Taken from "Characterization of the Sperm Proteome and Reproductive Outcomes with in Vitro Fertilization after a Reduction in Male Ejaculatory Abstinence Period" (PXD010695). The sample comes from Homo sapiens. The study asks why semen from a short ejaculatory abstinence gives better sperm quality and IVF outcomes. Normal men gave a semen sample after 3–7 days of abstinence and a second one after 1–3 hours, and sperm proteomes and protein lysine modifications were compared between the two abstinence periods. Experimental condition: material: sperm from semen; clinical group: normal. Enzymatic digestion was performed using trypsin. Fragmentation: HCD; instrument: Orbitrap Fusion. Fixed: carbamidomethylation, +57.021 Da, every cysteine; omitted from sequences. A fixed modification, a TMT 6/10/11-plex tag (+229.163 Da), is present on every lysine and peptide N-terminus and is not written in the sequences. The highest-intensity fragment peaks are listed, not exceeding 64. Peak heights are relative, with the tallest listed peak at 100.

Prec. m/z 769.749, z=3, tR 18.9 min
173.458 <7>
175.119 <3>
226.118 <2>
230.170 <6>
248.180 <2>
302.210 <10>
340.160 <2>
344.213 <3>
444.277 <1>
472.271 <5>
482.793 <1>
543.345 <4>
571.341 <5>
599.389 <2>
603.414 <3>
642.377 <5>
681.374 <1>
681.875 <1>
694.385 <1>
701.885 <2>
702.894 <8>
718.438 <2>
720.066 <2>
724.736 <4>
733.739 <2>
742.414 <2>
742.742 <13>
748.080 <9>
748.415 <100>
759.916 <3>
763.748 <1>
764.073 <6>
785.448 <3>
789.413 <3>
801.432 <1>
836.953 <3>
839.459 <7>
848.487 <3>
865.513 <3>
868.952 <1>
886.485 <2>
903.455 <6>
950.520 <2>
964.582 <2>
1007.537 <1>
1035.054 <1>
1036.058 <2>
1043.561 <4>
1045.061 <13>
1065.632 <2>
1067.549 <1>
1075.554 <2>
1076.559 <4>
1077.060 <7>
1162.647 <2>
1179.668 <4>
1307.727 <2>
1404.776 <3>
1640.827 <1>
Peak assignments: y1 (175.119), y3 (603.414), y3²⁺ (302.210), y4 (718.438), y5 (865.513), y6 (964.582), y6²⁺ (482.793), y7 (1065.632), y8 (1179.668), y9 (1307.727), y10 (1404.776), y10²⁺ (702.894), y11²⁺ (759.916), y13²⁺ (868.952), b1 (344.213), b2 (472.271), b3 (571.341), b4 (642.377), b5 (789.413), b6 (903.455), y5-NH3 (848.487), y8-NH3 (1162.647), y10-NH3²⁺ (694.385), y13-CH4SO²⁺ (836.953), b6-CH4SO (839.459), b13-CH4SO (1640.827), a2 (444.277), a3 (543.345), precursor-CH4SO³⁺ (748.415), precursor-H2O³⁺ (763.748), precursor-NH3³⁺ (764.073), internal NPQ (340.160), tag ion (230.170)
Peptide: NQVAM[+15.9949]NPQNTVFDAKR
Certainty: 99%
Formula: C93[13C]8H165N27[15N]2O30S; Calculated monoisotopic mass: 2306.2207 Da; Matched intensity: 69%; Precursor neutral mass: 2306.225 Da; Stretches of unproven order: A14-K15